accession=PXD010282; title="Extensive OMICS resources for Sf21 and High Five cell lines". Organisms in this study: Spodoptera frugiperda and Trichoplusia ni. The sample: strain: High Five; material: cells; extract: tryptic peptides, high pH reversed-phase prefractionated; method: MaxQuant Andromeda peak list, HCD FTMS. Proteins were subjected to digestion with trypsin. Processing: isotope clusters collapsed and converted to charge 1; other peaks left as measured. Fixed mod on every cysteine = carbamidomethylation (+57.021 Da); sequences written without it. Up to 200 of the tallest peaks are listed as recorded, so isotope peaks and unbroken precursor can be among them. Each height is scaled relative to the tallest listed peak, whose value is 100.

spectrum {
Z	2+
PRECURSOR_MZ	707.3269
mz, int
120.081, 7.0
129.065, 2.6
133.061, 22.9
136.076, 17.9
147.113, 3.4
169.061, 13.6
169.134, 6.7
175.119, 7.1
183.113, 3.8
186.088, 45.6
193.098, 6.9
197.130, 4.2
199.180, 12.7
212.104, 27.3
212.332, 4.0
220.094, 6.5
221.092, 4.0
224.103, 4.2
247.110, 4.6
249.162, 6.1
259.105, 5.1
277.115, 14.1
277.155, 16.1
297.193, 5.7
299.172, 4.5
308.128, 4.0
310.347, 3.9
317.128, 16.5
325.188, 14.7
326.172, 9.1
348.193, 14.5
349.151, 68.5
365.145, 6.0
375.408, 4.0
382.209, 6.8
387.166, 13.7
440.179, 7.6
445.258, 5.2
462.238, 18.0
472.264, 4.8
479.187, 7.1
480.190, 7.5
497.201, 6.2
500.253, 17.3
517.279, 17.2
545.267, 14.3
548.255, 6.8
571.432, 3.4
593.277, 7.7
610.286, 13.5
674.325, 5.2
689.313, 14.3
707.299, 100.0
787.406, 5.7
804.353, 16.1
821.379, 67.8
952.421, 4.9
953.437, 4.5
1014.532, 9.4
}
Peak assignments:
133.061  y1
220.094  y2
277.115  y3
440.179  y4
497.201  y5
610.286  y6
821.379  y8
952.421  y9
186.088  b2
349.151  b3
462.238  b4
593.277  b5
259.105  y3-H2O
479.187  y5-H2O
804.353  y8-NH3
169.061  b2-NH3
193.098  internal GY-CO
212.104  internal PN
221.092  internal GY
249.162  internal YL-CO
277.155  internal YL
325.188  internal PNI
365.145  internal GYGS
382.209  internal PNIG
136.076  imm. Y
Putative peptide: GQYLMPNIGYGSN
How sure: very strong
Could also be: none
Mods: none | Elemental formula: C62H92N16O20S | Precursor mass error: -0.1 ppm | Explained intensity: 55% | Bond coverage: 10 of 12 | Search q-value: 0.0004 | Neutral mass: 1412.639 Da